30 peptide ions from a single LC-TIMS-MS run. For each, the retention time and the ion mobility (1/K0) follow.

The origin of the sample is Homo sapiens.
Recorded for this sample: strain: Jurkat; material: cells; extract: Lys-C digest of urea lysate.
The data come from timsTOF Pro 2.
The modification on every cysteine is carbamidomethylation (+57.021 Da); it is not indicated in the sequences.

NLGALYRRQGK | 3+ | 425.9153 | 18.4 min | 0.718
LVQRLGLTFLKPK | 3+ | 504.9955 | 31.2 min | 0.841
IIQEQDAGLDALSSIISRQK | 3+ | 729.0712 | 40.7 min | 1.014
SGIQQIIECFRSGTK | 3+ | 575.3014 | 38.5 min | 0.827
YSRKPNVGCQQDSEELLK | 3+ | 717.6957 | 21.1 min | 0.923
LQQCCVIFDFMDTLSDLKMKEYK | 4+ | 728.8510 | 49.0 min | 0.937
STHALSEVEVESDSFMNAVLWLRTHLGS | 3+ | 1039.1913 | 53.6 min | 1.152
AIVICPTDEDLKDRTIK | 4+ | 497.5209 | 27.6 min | 0.797
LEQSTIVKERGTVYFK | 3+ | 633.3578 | 25.4 min | 0.936
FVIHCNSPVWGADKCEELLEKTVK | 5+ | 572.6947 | 33.4 min | 0.877
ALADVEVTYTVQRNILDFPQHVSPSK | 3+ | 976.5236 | 40.1 min | 1.124
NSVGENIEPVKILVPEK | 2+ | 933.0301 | 33.7 min | 1.159
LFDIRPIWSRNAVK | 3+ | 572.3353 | 35.3 min | 0.880
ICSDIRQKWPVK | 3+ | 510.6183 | 23.8 min | 0.801
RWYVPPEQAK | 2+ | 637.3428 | 23.3 min | 0.933
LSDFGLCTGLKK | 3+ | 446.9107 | 29.0 min | 0.741
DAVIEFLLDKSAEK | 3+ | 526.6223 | 41.2 min | 0.820
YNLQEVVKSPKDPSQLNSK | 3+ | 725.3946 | 26.6 min | 1.003
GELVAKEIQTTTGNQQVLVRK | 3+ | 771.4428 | 26.6 min | 1.014
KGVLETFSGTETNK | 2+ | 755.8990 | 25.4 min | 1.016
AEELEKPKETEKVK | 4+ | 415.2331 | 14.5 min | 0.736
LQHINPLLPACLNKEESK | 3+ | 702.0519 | 29.4 min | 1.005
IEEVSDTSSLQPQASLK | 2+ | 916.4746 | 28.1 min | 1.105
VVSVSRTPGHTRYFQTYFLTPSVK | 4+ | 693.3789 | 31.0 min | 0.963
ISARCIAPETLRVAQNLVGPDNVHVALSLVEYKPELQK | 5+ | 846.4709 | 43.5 min | 1.069
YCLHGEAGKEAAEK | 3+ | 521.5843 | 15.5 min | 0.801
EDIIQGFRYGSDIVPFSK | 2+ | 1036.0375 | 40.4 min | 1.224
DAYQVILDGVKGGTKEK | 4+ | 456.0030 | 31.6 min | 0.761
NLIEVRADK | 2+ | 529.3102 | 21.7 min | 0.884
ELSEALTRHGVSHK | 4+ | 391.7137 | 17.8 min | 0.744